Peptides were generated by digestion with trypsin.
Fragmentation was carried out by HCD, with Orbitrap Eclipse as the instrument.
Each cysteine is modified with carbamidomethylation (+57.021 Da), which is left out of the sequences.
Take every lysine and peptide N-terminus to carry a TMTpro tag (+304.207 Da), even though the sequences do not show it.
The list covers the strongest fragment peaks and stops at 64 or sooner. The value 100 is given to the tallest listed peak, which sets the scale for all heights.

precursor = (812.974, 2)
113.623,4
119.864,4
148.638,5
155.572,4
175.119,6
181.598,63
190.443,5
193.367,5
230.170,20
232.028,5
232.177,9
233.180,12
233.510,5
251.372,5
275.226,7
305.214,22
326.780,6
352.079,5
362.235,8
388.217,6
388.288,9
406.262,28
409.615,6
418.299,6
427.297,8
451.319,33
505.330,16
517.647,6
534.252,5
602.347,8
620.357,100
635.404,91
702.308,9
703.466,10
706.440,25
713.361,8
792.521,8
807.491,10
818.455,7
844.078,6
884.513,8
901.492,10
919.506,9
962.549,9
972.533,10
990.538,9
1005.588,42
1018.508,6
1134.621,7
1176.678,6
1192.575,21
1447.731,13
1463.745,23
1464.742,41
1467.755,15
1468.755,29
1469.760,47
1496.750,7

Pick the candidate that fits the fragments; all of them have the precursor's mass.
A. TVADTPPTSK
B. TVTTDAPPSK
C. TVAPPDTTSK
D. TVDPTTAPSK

D

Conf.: 0.99
Interpreted peaks:
ion	m/z
whole tag	305.214
b1	406.262
y1	451.319
b2	505.330
b3-H2O	602.347
b3	620.357
y3	635.404
y4	706.440
y5	807.491
b5	818.455
b6-H2O	901.492
b6	919.506
a7	962.549
b7-H2O	972.533
b7	990.538
y7	1005.588